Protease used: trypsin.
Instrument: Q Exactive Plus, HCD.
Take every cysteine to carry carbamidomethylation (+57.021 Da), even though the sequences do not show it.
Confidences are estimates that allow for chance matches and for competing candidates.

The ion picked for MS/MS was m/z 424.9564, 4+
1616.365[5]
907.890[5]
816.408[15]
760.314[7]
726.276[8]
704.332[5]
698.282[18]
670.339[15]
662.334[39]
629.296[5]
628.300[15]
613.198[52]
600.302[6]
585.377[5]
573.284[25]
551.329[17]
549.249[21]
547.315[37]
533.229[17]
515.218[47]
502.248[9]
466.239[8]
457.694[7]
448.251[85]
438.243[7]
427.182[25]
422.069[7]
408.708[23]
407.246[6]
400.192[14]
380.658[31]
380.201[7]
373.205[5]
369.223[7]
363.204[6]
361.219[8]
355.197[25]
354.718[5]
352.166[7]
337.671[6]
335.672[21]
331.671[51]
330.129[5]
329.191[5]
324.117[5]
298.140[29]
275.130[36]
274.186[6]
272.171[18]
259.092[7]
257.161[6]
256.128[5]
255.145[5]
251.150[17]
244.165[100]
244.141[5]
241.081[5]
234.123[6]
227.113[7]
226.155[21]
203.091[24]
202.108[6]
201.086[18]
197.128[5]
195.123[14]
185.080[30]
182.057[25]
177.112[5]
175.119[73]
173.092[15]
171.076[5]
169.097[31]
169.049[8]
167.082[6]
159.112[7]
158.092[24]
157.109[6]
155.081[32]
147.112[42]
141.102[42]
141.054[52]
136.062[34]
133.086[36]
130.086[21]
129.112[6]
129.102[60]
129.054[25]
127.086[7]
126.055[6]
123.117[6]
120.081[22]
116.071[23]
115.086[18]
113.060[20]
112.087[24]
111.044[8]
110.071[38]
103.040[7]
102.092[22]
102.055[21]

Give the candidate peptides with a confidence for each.
IHRAS(ph)DPGLPAEEPK (confidence 99%)

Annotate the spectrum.
102.055 immonium E, 110.071 immonium H, 112.087 immonium R-17, 129.102 y1-18, 129.112 immonium R, 130.086 y1-17, 147.112 y1, 195.123 b3-18^2, 226.155 y2-18, 244.165 y2, 251.150 b2, 298.140 internal PAE, 330.129 internal AEE, 331.671 b6-98^2, 335.672 y6^2, 355.197 y3-18, 373.205 y3, 380.201 b7-98^2, 380.658 b6^2, 407.246 b3, 408.708 b8-98^2, 427.182 internal PAEE, 457.694 b8^2, 502.248 y4, 547.315 b5-98, 573.284 y5, 662.334 b6-98, 670.339 y6, 760.314 b6, 816.408 b8-98

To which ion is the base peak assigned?
At m/z 244.165: y2, corresponding to the last 2 residues (PK), charge 1+.

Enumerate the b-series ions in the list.
b2, b3, b6 and b8.